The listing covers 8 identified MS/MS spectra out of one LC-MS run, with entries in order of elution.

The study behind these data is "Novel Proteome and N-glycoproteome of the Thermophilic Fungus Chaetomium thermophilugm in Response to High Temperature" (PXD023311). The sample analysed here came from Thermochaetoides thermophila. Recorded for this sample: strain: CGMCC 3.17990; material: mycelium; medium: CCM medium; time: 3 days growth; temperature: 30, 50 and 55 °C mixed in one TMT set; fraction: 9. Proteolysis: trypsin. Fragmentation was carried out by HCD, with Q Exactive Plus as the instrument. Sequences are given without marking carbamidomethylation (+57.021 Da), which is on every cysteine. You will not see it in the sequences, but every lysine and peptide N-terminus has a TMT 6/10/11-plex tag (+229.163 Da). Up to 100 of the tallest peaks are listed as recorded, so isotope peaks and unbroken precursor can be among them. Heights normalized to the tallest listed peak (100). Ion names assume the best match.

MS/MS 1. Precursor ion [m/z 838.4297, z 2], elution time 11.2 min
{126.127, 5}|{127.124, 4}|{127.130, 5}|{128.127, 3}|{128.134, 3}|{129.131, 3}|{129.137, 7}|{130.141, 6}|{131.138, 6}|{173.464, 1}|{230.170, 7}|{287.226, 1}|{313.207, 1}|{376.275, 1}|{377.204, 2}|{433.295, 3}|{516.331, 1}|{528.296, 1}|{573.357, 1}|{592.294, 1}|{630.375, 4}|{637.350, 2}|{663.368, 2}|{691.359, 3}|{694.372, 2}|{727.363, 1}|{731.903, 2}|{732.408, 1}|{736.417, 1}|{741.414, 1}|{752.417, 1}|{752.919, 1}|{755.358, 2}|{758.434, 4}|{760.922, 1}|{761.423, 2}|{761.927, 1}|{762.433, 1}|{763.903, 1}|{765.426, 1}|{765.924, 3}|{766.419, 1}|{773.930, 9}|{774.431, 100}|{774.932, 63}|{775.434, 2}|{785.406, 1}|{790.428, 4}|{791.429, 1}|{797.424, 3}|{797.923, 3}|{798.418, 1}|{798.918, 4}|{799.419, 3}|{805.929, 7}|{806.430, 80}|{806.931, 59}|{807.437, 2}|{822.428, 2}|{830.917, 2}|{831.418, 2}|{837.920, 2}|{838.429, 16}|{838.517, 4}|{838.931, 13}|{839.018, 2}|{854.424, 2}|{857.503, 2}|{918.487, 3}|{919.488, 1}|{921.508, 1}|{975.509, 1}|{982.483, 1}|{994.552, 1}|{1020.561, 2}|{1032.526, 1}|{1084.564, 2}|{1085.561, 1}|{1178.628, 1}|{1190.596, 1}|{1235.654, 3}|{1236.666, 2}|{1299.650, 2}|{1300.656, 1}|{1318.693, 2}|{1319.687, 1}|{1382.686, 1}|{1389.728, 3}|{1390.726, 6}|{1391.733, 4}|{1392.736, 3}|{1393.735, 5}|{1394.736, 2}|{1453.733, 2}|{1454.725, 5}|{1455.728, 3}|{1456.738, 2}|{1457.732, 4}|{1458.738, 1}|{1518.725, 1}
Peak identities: 126.13 = reporter | 127.12 = reporter | 127.13 = reporter | 128.13 = reporter | 128.13 = reporter | 129.13 = reporter | 129.14 = reporter | 130.14 = reporter | 131.14 = reporter | 230.17 = whole tag | 376.28 = y1 | 377.20 = b1 | 433.30 = y2 | 516.33 = y3-64 | 528.30 = b4-64 | 573.36 = y4-64 | 592.29 = b4 | 630.38 = y5-64 | 637.35 = y4 | 691.36 = b5-64 | 694.37 = y5 | 727.36 = a5 | 755.36 = b5 | 758.43 = y6-64 | 790.43 = b6-64 | 791.43 = b6-64 13C | 806.43 = precursor-64^2 | 806.93 = precursor-64^2 13C | 807.44 = precursor-64^2 13C2 | 822.43 = y6 | 838.43 = precursor^2 | 838.93 = precursor^2 13C | 854.42 = b6 | 857.50 = y7-64 | 918.49 = b7-64 | 919.49 = b7-64 13C | 975.51 = b8-64 | 982.48 = b7 | 1020.56 = y8-64 | 1032.53 = b9-64 | 1084.56 = y8 | 1085.56 = y8 13C | 1178.63 = y10-64 | 1235.65 = y11-64 | 1236.67 = y11-64 13C | 1299.65 = y11 | 1300.66 = y11 13C
Candidate peptides:
1. M[Oxidation]GGTYVQGGM[Oxidation]GK | 0.90
Modifications: oxidation on M1 and oxidation on M10 | Molecular formula: C65[13C]8H120N16[15N]2O22S2 | Error: -1.6 ppm | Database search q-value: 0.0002 | Protein match: L-arabinitol 4-dehydrogenase (CTHT_0073860, G0SHY8)

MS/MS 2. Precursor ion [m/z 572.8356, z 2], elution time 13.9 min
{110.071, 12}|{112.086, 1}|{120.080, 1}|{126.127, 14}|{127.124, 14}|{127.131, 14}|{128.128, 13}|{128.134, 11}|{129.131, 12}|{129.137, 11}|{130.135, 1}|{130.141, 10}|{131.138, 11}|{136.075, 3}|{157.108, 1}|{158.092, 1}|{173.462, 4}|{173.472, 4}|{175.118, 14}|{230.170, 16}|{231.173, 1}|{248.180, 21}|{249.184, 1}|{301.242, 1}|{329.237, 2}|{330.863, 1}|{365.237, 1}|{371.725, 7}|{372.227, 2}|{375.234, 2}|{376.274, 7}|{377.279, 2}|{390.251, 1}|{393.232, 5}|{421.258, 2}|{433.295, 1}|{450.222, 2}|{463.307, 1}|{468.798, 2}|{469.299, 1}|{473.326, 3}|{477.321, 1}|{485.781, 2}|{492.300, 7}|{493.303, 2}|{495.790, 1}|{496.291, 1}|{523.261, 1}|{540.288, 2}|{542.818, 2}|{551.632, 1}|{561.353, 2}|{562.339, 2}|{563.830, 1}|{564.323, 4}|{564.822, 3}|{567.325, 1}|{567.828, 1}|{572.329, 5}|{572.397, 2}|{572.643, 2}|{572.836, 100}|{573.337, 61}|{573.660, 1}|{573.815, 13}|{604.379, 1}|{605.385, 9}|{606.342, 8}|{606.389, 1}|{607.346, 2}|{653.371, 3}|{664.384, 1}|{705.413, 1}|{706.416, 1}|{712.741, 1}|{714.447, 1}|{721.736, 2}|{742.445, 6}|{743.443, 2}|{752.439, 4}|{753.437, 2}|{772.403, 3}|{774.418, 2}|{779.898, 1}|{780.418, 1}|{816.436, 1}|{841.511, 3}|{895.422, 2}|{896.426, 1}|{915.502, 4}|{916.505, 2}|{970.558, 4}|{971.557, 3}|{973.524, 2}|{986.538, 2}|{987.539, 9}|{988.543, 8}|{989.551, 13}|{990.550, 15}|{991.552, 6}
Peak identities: 110.07 = imm. H | 112.09 = imm. R-17 | 126.13 = reporter | 127.12 = reporter | 127.13 = reporter | 128.13 = reporter | 128.13 = reporter | 129.13 = reporter | 129.14 = reporter | 130.14 = reporter | 130.14 = reporter | 131.14 = reporter | 136.08 = imm. Y | 157.11 = y1-18 | 158.09 = y1-17 | 175.12 = y1 | 230.17 = whole tag | 231.17 = whole tag 13C | 365.24 = a1 | 371.73 = b4^2 | 372.23 = b4^2 13C | 393.23 = b1 | 421.26 = b5^2 | 485.78 = b6^2 | 492.30 = b2 | 493.30 = b2 13C | 523.26 = y4-17 | 540.29 = y4 | 563.83 = precursor-18^2 | 564.32 = precursor-17^2 | 564.82 = precursor-17^2 13C | 572.84 = precursor^2 | 573.34 = precursor^2 13C | 605.39 = b3 | 606.39 = b3 13C | 653.37 = y5 | 714.45 = a4 | 742.45 = b4 | 743.44 = b4 13C | 752.44 = y6 | 753.44 = y6 13C | 841.51 = b5 | 970.56 = b6 | 971.56 = b6 13C
Candidate peptides:
1. YVIHVER | 0.99
Modifications: only the fixed ones | Molecular formula: C50[13C]4H86N13[15N]O13 | Error: -3.2 ppm | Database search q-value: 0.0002 | Protein match: 60S ribosomal protein L26-like protein (CTHT_0007360, G0RYN9)

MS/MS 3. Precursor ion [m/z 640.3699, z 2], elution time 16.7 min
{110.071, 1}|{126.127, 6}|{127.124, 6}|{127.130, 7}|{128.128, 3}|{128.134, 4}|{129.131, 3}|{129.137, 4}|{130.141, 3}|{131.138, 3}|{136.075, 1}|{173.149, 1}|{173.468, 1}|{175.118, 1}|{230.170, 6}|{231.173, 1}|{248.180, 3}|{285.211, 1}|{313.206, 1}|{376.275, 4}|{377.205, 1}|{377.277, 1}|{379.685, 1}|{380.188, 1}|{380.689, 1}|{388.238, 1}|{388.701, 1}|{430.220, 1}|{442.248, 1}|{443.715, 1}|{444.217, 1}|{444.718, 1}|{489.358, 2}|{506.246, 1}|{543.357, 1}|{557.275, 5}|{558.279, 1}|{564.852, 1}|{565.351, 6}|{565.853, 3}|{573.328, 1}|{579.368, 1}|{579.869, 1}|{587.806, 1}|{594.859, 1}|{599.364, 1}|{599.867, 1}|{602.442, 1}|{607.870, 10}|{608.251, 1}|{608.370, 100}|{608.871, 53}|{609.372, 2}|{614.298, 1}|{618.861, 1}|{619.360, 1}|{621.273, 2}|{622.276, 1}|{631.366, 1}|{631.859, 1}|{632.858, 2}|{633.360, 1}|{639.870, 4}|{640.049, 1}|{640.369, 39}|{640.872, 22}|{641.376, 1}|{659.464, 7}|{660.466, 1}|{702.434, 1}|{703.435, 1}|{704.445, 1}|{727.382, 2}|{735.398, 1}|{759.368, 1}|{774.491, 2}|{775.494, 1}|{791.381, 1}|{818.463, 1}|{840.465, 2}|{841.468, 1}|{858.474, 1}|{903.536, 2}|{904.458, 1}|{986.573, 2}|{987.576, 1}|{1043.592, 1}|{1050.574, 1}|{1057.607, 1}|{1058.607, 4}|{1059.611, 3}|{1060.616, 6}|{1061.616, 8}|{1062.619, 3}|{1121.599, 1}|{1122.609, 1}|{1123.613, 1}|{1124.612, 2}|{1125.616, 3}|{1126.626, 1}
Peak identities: 126.13 = reporter | 127.12 = reporter | 127.13 = reporter | 128.13 = reporter | 128.13 = reporter | 129.13 = reporter | 129.14 = reporter | 130.14 = reporter | 131.14 = reporter | 230.17 = whole tag | 231.17 = whole tag 13C | 376.28 = y1 | 377.21 = b1 | 377.28 = y1 13C | 442.25 = b2-64 | 489.36 = y2 | 506.25 = b2 | 557.28 = b3-64 | 558.28 = b3-64 13C | 602.44 = y3 | 608.37 = precursor-64^2 | 608.87 = precursor-64^2 13C | 609.37 = precursor-64^2 13C2 | 614.30 = b4-64 | 621.27 = b3 | 622.28 = b3 13C | 631.37 = precursor-18^2 | 631.86 = precursor-17^2 | 640.37 = precursor^2 | 640.87 = precursor^2 13C | 641.38 = precursor^2 13C2 | 659.46 = y4 | 660.47 = y4 13C | 727.38 = b5-64 | 774.49 = y5 | 775.49 = y5 13C | 791.38 = b5 | 840.47 = b6-64 | 841.47 = b6-64 13C | 903.54 = y6 | 904.46 = b6
Candidate peptides:
1. M[Oxidation]EDGLIK | 0.90
Modifications: oxidation on M1 | Molecular formula: C50[13C]8H100N10[15N]2O17S | Error: -0.5 ppm | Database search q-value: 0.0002 | Protein match: acetyl-CoA C-acetyltransferase (CTHT_0034340, G0S665)

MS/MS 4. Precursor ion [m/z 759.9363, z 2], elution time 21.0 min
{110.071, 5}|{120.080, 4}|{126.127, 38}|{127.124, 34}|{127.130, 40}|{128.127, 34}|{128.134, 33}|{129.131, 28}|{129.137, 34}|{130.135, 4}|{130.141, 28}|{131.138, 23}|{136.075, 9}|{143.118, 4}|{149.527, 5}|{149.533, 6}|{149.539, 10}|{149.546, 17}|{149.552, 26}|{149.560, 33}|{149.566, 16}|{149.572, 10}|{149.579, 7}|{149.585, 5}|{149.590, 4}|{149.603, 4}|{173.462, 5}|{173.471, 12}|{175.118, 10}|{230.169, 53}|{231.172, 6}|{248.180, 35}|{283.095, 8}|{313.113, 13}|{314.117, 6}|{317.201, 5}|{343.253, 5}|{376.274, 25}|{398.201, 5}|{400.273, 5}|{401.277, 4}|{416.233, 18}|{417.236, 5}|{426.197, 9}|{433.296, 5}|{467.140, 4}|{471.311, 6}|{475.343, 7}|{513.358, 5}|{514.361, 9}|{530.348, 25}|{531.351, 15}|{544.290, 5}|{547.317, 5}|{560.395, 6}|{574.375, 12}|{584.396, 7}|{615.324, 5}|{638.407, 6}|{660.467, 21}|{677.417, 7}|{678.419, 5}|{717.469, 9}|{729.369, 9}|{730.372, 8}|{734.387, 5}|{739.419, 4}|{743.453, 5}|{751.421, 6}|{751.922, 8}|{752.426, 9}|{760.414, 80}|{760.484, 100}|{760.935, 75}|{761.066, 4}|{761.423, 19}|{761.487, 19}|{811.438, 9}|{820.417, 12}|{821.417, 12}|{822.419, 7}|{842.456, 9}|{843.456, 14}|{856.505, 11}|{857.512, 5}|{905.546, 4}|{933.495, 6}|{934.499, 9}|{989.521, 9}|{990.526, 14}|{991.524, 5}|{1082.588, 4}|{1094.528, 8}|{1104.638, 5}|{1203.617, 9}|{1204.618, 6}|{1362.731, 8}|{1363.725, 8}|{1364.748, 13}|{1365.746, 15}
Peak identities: 120.08 = imm. F | 126.13 = reporter | 127.12 = reporter | 127.13 = reporter | 128.13 = reporter | 128.13 = reporter | 129.13 = reporter | 129.14 = reporter | 130.14 = reporter | 130.14 = reporter | 131.14 = reporter | 230.17 = whole tag | 231.17 = whole tag 13C | 376.27 = y1 | 416.23 = b2 | 417.24 = b2 13C | 433.30 = y2 | 530.35 = y3 | 531.35 = y3 13C | 544.29 = b3 | 615.32 = b4 | 677.42 = y4 | 678.42 = y4 13C | 729.37 = b5 | 730.37 = b5 13C | 751.42 = precursor-17^2 | 751.92 = precursor-17^2 13C | 752.43 = precursor-17^2 13C2 | 842.46 = b6 | 989.52 = b7
Candidate peptides:
1. ADQANLFPGK | 0.99
Modifications: only the fixed ones | Molecular formula: C63[13C]8H113N15[15N]2O19 | Error: -1.8 ppm | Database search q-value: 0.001 | Protein match: UBX domain-containing protein (CTHT_0055830, G0SC40)

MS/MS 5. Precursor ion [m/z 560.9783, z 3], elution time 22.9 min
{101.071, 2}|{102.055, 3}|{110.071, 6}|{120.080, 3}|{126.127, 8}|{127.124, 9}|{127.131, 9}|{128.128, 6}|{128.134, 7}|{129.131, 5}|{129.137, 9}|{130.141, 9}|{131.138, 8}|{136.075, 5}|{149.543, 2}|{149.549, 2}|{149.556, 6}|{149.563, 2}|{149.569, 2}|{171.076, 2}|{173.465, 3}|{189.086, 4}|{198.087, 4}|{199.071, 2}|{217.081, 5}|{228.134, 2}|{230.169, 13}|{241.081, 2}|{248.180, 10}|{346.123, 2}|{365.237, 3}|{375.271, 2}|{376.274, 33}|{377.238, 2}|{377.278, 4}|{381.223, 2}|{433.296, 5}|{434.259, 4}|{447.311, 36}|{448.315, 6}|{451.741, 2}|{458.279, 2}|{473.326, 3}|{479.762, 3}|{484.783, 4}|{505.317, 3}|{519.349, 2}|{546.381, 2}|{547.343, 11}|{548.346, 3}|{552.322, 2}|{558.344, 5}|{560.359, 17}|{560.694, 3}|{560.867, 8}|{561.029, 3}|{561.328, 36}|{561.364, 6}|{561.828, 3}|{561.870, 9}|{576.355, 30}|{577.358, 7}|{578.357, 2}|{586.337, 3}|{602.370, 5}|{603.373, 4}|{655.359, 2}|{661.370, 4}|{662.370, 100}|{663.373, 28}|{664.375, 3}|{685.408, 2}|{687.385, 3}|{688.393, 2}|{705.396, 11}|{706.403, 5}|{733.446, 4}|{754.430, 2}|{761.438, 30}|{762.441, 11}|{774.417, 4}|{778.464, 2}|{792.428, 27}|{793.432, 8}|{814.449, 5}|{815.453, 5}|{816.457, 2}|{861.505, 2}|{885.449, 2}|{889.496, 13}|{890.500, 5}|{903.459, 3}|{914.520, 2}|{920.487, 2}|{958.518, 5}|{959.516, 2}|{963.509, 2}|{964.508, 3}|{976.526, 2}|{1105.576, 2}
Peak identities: 101.07 = imm. Q | 102.06 = imm. E | 120.08 = imm. F | 126.13 = reporter | 127.12 = reporter | 127.13 = reporter | 128.13 = reporter | 128.13 = reporter | 129.13 = reporter | 129.14 = reporter | 130.14 = reporter | 131.14 = reporter | 189.09 = internal SE-28 | 199.07 = internal SE-18 | 217.08 = internal SE | 228.13 = internal VQ | 230.17 = whole tag | 346.12 = internal SEE | 376.27 = y1 | 377.24 = b1 | 377.28 = y1 13C | 434.26 = b2 | 447.31 = y2 | 448.32 = y2 13C | 451.74 = y6-18^2 | 519.35 = a3 | 547.34 = b3 | 548.35 = b3 13C | 558.34 = y3-18 | 576.36 = y3 | 577.36 = y3 13C | 578.36 = y3 13C2 | 662.37 = b4 | 663.37 = b4 13C | 664.38 = b4 13C2 | 687.39 = y4-18 | 688.39 = y4-18 13C | 705.40 = y4 | 706.40 = y4 13C | 733.45 = a5 | 761.44 = b5 | 762.44 = b5 13C | 774.42 = y5-18 | 792.43 = y5 | 793.43 = y5 13C | 861.51 = a6 | 889.50 = b6 | 890.50 = b6 13C | 903.46 = y6-17 | 920.49 = y6 | 958.52 = b7-18 | 959.52 = b7-18 13C | 976.53 = b7 | 1105.58 = b8
Candidate peptides:
1. FGLDVQSEEAK | 0.99
Modifications: only the fixed ones | Molecular formula: C69[13C]8H123N15[15N]2O24 | Error: -0.3 ppm | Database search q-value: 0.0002 | Protein match: SAP domain-containing protein (CTHT_0068190, G0SH02)

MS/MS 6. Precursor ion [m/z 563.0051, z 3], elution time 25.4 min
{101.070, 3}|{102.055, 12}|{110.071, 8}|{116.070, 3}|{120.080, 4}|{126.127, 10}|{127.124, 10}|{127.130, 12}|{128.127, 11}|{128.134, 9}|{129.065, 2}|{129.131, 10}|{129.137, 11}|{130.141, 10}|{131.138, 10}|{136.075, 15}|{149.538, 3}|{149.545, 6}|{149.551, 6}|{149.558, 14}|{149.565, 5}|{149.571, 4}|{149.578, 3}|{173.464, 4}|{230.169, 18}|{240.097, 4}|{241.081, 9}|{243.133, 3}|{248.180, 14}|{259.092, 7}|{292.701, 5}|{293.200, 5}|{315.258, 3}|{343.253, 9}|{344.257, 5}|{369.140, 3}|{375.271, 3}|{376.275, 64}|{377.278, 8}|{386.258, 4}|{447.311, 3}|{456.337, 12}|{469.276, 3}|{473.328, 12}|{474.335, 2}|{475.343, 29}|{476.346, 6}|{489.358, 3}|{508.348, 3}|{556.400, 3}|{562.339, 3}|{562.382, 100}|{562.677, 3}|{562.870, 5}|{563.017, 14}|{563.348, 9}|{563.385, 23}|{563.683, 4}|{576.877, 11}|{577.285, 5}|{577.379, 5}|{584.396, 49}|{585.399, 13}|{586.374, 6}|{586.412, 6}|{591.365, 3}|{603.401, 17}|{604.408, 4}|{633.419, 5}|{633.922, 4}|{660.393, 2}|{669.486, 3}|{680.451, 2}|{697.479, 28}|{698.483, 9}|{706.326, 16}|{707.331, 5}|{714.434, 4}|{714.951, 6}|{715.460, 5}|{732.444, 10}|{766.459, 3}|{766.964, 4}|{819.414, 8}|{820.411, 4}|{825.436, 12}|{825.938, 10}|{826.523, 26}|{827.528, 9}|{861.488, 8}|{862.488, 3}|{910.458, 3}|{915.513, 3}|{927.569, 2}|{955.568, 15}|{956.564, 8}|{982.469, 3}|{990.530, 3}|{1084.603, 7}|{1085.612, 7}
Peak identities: 101.07 = imm. Q | 102.06 = imm. E | 126.13 = reporter | 127.12 = reporter | 127.13 = reporter | 128.13 = reporter | 128.13 = reporter | 129.13 = reporter | 129.14 = reporter | 130.14 = reporter | 131.14 = reporter | 230.17 = whole tag | 241.08 = internal EE-18 | 243.13 = internal IE | 259.09 = internal EE | 315.26 = a1 | 343.25 = b1 | 376.28 = y1 | 377.28 = y1 13C | 456.34 = b2 | 475.34 = y2 | 476.35 = y2 13C | 556.40 = a3 | 584.40 = b3 | 585.40 = b3 13C | 586.37 = y3-17 | 603.40 = y3 | 604.41 = y3 13C | 669.49 = a4 | 680.45 = b4-17 | 697.48 = b4 | 698.48 = b4 13C | 714.43 = y4-18 | 732.44 = y4 | 826.52 = b5 | 827.53 = b5 13C | 861.49 = y5 | 862.49 = y5 13C | 927.57 = a6 | 955.57 = b6 | 956.56 = b6 13C | 990.53 = y6 | 1084.60 = b7 | 1085.61 = b7 13C
Candidate peptides:
1. ILQIEEEQVK | 0.99
Modifications: only the fixed ones | Molecular formula: C70[13C]8H133N15[15N]2O23 | Error: -2.0 ppm | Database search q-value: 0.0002 | Protein match: T-complex protein 1 subunit gamma (CTHT_0002430, G0RZC0)

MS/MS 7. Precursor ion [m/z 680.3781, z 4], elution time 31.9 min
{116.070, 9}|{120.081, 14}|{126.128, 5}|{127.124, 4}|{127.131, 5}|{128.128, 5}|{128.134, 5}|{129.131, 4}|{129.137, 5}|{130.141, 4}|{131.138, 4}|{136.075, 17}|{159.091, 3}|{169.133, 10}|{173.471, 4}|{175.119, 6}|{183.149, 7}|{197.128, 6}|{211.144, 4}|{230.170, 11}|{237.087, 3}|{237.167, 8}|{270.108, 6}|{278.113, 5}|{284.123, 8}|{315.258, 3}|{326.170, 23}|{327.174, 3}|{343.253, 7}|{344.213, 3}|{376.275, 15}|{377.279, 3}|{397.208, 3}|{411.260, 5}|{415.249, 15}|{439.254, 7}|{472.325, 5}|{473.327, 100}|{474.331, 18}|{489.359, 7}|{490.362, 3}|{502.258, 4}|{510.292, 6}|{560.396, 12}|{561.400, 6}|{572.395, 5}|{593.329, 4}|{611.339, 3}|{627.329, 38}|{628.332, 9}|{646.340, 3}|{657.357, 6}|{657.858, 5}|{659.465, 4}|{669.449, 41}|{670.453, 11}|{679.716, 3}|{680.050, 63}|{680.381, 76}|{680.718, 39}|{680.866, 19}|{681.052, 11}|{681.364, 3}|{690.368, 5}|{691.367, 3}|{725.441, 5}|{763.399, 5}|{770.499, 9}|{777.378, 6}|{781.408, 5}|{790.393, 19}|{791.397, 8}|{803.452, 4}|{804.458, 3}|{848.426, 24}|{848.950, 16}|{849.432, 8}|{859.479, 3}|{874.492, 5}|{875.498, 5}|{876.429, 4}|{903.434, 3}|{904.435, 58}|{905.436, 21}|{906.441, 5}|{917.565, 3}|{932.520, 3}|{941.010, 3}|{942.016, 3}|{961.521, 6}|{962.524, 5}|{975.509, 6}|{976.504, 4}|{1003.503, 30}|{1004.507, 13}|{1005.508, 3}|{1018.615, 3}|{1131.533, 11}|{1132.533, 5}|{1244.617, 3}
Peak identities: 120.08 = imm. F | 126.13 = reporter | 127.12 = reporter | 127.13 = reporter | 128.13 = reporter | 128.13 = reporter | 129.13 = reporter | 129.14 = reporter | 130.14 = reporter | 131.14 = reporter | 136.08 = imm. Y | 169.13 = internal VP-28 | 183.15 = internal PI-28 | 197.13 = internal VP | 211.14 = internal PI | 230.17 = whole tag | 237.17 = y2^2 | 278.11 = internal YN | 284.12 = internal APD | 326.17 = internal PID | 327.17 = internal PID 13C | 344.21 = b1 | 376.28 = y1 | 377.28 = y1 13C | 415.25 = b2 | 439.25 = internal PIDI | 473.33 = y2 | 474.33 = y2 13C | 510.29 = internal PIDIA | 572.40 = y3 | 611.34 = internal PIDIAT | 627.33 = b4 | 628.33 = b4 13C | 669.45 = y4 | 670.45 = y4 13C | 770.50 = y5 | 790.39 = b5 | 791.40 = b5 13C | 904.44 = b6 | 905.44 = b6 13C | 906.44 = b6 13C2 | 917.57 = y6 | 975.51 = a7 | 976.50 = a7 13C | 1003.50 = b7 | 1004.51 = b7 13C | 1005.51 = b7 13C2 | 1018.62 = y7
Candidate peptides:
1. NAPDYNVPIDIATSTFTPVPK | 0.90
Modifications: only the fixed ones | Molecular formula: C119[13C]8H198N26[15N]2O37 | Error: +5.6 ppm | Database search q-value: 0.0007 | Protein match: NADH dehydrogenase [ubiquinone] iron-sulfur protein 4, mitochondrial (CTHT_0039340, G0S3Y7)

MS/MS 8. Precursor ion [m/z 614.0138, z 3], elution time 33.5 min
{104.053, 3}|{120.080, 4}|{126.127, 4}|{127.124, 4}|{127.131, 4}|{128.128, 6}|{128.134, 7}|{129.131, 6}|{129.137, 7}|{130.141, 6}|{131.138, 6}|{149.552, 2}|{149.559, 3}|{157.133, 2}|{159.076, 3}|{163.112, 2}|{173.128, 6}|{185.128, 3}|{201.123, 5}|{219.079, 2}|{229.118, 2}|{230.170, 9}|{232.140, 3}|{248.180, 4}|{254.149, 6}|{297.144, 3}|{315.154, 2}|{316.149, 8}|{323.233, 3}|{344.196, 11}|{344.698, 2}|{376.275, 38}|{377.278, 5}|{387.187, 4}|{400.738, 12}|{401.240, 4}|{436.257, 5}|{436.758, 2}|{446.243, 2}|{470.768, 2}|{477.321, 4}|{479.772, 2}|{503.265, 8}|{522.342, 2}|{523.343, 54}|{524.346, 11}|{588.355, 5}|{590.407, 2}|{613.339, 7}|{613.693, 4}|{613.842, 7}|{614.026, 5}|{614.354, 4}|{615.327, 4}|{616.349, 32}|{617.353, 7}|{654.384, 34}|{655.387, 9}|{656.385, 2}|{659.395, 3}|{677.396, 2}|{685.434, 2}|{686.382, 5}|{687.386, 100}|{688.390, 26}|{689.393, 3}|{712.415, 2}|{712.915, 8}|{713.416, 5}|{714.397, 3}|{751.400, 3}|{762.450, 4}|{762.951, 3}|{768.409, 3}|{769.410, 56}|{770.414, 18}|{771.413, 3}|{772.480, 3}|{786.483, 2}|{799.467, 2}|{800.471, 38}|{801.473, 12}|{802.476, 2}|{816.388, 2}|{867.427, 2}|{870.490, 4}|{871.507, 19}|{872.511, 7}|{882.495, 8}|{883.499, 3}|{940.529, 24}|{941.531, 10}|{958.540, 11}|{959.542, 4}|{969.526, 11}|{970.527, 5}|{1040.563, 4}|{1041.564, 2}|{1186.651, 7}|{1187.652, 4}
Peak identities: 104.05 = imm. M | 120.08 = imm. F | 126.13 = reporter | 127.12 = reporter | 127.13 = reporter | 128.13 = reporter | 128.13 = reporter | 129.13 = reporter | 129.14 = reporter | 130.14 = reporter | 131.14 = reporter | 157.13 = internal IA-28 | 159.08 = internal AS | 173.13 = internal SL-28 | 185.13 = internal IA | 201.12 = internal SL | 229.12 = internal LD | 230.17 = whole tag | 316.15 = internal SLD | 376.28 = y1 | 377.28 = y1 13C | 387.19 = internal ASLD | 446.24 = b2 | 503.27 = b3 | 523.34 = y2 | 524.35 = y2 13C | 588.36 = a4 | 616.35 = b4 | 617.35 = b4 13C | 654.38 = y3 | 655.39 = y3 13C | 656.39 = y3 13C2 | 659.40 = a5 | 687.39 = b5 | 688.39 = b5 13C | 689.39 = b5 13C2 | 751.40 = y4-18 | 769.41 = y4 | 770.41 = y4 13C | 771.41 = y4 13C2 | 772.48 = a6 | 800.47 = b6 | 801.47 = b6 13C | 802.48 = b6 13C2 | 871.51 = b7 | 872.51 = b7 13C | 882.50 = y5 | 883.50 = y5 13C | 940.53 = b8-18 | 941.53 = b8-18 13C | 958.54 = b8 | 959.54 = b8 13C | 969.53 = y6 | 970.53 = y6 13C | 1040.56 = y7 | 1041.56 = y7 13C | 1186.65 = b10 | 1187.65 = b10 13C
Candidate peptides:
1. SEGIALASLDMFK | 0.99
Modifications: only the fixed ones | Molecular formula: C77[13C]8H140N16[15N]2O24S | Error: -1.2 ppm | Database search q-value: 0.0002 | Protein match: Uracil catabolism protein (CTHT_0027580, G0S764)
Looks chimeric with: AAGADVVGLATGLGILGR (3+, m/z 614.03): 232.14 = y2 | 615.33 = b5 | 685.43 = y7 | 714.40 = b6 | 786.48 = y8 | 870.49 = b8